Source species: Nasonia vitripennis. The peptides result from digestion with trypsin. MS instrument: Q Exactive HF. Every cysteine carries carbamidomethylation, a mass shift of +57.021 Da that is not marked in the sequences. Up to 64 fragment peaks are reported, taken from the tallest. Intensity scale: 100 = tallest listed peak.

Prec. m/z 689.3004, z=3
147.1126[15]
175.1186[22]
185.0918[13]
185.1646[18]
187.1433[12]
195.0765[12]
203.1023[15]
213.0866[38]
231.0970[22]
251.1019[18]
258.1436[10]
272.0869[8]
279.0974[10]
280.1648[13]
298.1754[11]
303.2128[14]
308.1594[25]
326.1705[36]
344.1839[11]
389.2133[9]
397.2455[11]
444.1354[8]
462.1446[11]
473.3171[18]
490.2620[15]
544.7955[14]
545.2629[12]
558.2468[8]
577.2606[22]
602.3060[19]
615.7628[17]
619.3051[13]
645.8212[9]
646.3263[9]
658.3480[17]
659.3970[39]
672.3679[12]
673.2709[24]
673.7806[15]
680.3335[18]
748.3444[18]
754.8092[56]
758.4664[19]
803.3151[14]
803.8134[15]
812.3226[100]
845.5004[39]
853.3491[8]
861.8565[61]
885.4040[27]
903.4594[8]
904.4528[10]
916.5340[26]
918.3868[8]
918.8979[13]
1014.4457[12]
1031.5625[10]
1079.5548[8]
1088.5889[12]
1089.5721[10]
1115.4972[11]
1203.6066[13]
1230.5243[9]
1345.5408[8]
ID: ETIVDYDDTEHEETNQK
Confidence in the match: 99%
Formula: C85H128N22O38
Neutral mass: 2064.879 Da
Assigned peaks: 147.1126 y1 | 389.2133 y3 | 490.2620 y4 | 619.3051 y5 | 748.3444 y6 | 885.4040 y7 | 1014.4457 y8 | 1115.4972 y9 | 558.2468 y9++ | 1230.5243 y10 | 615.7628 y10++ | 1345.5408 y11 | 673.2709 y11++ | 754.8092 y12++ | 812.3226 y13++ | 861.8565 y14++ | 231.0970 b2 | 344.1839 b3 | 258.1436 y2-NH3 | 803.3151 y13-H2O++ | 803.8134 y13-NH3++ | 853.3491 y14-NH3++ | 213.0866 b2-H2O | 326.1705 b3-H2O | 203.1023 a2 | 251.1019 int(DY-CO) | 279.0974 int(DY)
Probable second peptide in the scan: SSDGDASVWAVKR/2 at m/z 689.34, with 175.1186 y1 | 303.2128 y2 | 462.1446 b5 | 473.3171 y4 | 659.3970 y5 | 758.4664 y6 | 845.5004 y7 | 916.5340 y8 | 1031.5625 y9 | 1088.5889 y10 | 1203.6066 y11